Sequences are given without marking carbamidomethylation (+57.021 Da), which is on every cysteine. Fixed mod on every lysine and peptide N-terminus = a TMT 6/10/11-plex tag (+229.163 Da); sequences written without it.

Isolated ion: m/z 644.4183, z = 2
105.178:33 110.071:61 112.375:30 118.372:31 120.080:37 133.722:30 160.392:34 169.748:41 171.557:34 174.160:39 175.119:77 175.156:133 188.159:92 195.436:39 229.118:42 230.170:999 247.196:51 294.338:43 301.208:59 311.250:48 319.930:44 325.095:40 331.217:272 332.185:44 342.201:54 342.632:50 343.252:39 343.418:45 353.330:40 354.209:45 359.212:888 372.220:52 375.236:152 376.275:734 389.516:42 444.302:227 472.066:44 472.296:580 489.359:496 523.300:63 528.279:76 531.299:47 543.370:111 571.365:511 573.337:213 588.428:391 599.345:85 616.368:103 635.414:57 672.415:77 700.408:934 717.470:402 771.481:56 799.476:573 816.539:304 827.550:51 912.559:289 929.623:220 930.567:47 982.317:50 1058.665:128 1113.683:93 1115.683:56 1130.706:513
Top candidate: ELVEVIK
Confidence: high, 98%
Mods: only the fixed ones | Elemental formula: C54[13C]8H108N10[15N]2O16 | Theoretical neutral mass: 1286.8215 Da | Bonds covered: 6 of 6 | Precursor neutral mass: 1286.822 Da | Residues whose order the peaks leave open: none
Assigned peaks:
m/z 229.118: VE internal
m/z 230.170: tag ion
m/z 331.217: a1+
m/z 342.201: LVE internal
m/z 359.212: b1+
m/z 376.275: y1+
m/z 444.302: a2+
m/z 472.296: b2+
m/z 489.359: y2+
m/z 543.370: a3+
m/z 571.365: b3+
m/z 588.428: y3+
m/z 635.414: p-H2O++
m/z 672.415: a4+
m/z 700.408: b4+
m/z 717.470: y4+
m/z 771.481: a5+
m/z 799.476: b5+
m/z 816.539: y5+
m/z 912.559: b6+
m/z 929.623: y6+

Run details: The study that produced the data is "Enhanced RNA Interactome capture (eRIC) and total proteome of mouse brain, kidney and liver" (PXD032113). The biological material was derived from Mus musculus. Sample details: strain: C57BL/6J; genotype: wild type. The sample was digested using trypsin. The mass spectrometer was Orbitrap Fusion Lumos.